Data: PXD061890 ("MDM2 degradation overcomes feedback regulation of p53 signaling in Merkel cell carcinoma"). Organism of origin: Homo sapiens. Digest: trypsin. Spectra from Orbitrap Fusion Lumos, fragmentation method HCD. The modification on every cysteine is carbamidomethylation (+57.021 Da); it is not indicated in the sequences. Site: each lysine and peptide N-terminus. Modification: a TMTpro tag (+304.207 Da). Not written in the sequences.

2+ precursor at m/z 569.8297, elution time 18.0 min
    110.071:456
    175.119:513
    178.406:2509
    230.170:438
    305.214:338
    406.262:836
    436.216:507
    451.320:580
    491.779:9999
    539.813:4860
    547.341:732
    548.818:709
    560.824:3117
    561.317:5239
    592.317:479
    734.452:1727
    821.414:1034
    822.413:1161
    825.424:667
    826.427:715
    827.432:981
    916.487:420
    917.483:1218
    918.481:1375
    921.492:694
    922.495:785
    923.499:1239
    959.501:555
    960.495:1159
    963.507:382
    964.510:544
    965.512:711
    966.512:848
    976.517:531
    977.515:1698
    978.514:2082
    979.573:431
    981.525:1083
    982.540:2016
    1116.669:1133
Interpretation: no reliable match